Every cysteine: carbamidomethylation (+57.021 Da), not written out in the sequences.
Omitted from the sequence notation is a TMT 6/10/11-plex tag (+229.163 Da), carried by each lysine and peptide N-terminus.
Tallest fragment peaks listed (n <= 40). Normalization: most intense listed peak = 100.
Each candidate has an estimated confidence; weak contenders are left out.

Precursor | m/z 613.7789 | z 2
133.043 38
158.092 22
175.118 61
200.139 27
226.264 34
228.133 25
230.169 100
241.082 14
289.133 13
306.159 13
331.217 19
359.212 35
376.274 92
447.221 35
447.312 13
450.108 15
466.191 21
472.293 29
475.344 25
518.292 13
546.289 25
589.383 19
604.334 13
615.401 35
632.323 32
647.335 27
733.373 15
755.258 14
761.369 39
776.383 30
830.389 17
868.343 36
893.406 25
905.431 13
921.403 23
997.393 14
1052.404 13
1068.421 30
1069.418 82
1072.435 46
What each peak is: y_1 +R 175.118; y_2 +M 306.159; y_3 +C 466.191; y_5 +CE 755.258; y_6 +L 868.343; b_1 +E 359.212; b_2 +L 472.293; b_3 +C 632.323; b_4 +E 761.369; b_5 +C 921.403; y_1-17 158.092; y_2-17 289.133; a_1 331.217; a_3 604.334; a_4 733.373; a_5 893.406; internal CEC 450.108; imm C(cam) 133.043; cleaved tag 230.169
Proposed sequence: ELCECMR, 0.99
Mods: only the fixed ones
Chemical formula: C45[13C]4H84N13[15N]O16S3
Calculated mass: 1225.5456 Da
Precursor error: -1.9 ppm
Explained intensity: 47%
Cleavages seen: 6 of 6
Source protein: Lysine-specific demethylase 2A (KDM2A, Q9Y2K7)
Residues: 909-915
Taxon: Homo sapiens

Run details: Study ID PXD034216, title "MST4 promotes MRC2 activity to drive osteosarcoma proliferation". Source species: Homo sapiens. Sample details: strain: SaOS-2; material: osteosarcoma cells; tmt mix: MST4 overexpression and empty vector control, three replicates each. For digestion, trypsin was used. MS2 spectra: HCD, acquired on Orbitrap Fusion.